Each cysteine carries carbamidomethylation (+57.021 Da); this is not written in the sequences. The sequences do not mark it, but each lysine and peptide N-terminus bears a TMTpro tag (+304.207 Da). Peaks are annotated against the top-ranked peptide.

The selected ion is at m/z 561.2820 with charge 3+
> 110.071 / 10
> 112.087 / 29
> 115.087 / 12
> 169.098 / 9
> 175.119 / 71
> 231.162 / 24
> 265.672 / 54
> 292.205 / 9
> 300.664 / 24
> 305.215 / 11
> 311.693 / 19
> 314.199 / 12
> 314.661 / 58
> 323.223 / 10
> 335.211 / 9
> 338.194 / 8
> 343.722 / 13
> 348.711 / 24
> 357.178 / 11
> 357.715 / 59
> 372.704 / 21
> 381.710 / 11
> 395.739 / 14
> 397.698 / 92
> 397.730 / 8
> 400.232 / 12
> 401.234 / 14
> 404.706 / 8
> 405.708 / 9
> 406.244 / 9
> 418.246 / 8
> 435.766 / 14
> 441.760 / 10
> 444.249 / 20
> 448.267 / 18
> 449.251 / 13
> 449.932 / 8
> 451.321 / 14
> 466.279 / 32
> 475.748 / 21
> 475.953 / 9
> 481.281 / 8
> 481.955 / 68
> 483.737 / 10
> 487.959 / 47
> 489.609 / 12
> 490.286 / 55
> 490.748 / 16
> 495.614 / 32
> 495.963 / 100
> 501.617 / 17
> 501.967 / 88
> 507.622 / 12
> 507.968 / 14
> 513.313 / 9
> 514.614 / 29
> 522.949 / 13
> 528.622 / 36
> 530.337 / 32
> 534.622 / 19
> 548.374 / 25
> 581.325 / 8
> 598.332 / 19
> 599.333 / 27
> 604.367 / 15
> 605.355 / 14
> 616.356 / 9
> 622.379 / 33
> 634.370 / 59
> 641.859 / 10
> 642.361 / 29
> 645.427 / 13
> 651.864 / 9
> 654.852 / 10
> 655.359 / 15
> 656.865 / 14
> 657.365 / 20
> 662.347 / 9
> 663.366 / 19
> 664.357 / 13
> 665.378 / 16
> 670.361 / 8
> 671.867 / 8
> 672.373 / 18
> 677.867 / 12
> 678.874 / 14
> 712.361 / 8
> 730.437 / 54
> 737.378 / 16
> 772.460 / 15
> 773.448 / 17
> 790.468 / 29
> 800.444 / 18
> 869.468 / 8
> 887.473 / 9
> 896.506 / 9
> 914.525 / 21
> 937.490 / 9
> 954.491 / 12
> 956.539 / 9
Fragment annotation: [(175.119, "y1 +R"), (622.379, "y5"), (311.693, "y5 2+"), (790.468, "y7 +PA"), (395.739, "y7 2+"), (231.162, "b1 2+ +R"), (314.661, "b2 2+ +S(+79.97)"), (605.355, "y5-NH3"), (773.448, "y7-NH3"), (956.539, "y9-H3PO4"), (530.337, "b2-H3PO4"), (265.672, "b2-H3PO4 2+"), (397.698, "b4-H3PO4 2+"), (528.622, "prec-H3PO4 3+"), (448.267, "internal PPPR"), (616.356, "internal PAPPPR"), (112.087, "immonium R-NH3"), (305.215, "whole tag")]
Plausible peptides:
  RS(+79.97)PS(+79.97)PAPPPRR (0.98)
Formula: C60[13C]7H115N21[15N]2O23P2; Calculated mass: 1680.8187 Da; Explained intensity: 27%; Protein: Serine/arginine repetitive matrix protein 1 (SRRM1, Q8IYB3); Position in protein: 559-569; Organism: Homo sapiens; Order not fixed by the main ion series: P3-S4, P5-A6, P7-R10

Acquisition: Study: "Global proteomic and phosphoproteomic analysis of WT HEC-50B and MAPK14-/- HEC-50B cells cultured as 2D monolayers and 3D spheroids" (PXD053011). The specimen is from Homo sapiens. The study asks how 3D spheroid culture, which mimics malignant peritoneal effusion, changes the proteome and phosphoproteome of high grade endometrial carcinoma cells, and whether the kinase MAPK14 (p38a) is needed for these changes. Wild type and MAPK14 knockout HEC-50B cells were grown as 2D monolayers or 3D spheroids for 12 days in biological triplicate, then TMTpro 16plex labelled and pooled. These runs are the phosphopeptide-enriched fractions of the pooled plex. Sample details: strain: HEC-50B; material: cells; time: 12 days culture; extract: phosphopeptides (Fe-NTA enrichment); mixed conditions: wild type and MAPK14 knockout, 2D monolayer and 3D spheroid; fraction: 3. The protease here was trypsin. Which instrument and fragmentation? Orbitrap Exploris 480 and HCD.